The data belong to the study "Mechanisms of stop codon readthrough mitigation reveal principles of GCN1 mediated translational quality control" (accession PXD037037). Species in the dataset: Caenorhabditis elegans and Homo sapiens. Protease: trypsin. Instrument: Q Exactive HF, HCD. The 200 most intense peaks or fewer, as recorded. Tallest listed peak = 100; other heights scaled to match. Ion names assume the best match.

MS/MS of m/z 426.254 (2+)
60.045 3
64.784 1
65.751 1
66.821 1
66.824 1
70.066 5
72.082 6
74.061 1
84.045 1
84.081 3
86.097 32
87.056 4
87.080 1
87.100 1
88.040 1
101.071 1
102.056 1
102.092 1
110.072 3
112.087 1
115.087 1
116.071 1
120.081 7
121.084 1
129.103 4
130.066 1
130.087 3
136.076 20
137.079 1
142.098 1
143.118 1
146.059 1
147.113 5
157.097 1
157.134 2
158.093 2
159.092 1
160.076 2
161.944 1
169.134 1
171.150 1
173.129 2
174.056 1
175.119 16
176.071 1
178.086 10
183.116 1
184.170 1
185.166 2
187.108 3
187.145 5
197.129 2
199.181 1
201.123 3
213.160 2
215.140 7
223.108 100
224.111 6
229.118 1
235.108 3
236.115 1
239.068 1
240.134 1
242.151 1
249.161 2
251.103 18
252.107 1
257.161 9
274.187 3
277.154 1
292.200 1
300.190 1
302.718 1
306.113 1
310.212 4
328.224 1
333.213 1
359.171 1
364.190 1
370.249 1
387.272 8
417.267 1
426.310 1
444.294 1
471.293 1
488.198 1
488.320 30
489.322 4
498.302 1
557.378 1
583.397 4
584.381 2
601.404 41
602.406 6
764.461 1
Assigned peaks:
175.119,y1 +R
274.187,y2 +V
387.272,y3 +I
488.320,y4 +T
601.404,y5 +L
764.461,y6 +Y
251.103,b2 +SY
364.190,b3 +L
158.093,y1-NH3
257.161,y2-NH3
370.249,y3-NH3
471.293,y4-NH3
583.397,y5-H2O
584.381,y5-NH3
292.200,y5-H2O++
60.045,a1
223.108,a2
185.166,int(IV-CO)
187.145,int(LT-CO)
197.129,int(LT-H2O)
213.160,int(IV)
215.140,int(LT)
249.161,int(YL-CO)
277.154,int(YL)
310.212,int(LTI-H2O)
328.224,int(LTI)
72.082,imm. V
74.061,imm. T
86.097,imm. L/I
112.087,imm. R-NH3
136.076,imm. Y
87.100,imm. L/I isotope
137.079,imm. Y isotope
224.111,a2 isotope
252.107,b2 isotope
489.322,y4 isotope
602.406,y5 isotope
Match: SYLTIVR
Posterior probability: 99%
Calculated mass: 850.4913 Da; Matched intensity: 78%; Backbone bonds with an ion: 6 of 6; Organism: Caenorhabditis elegans; Neutral mass: 850.493 Da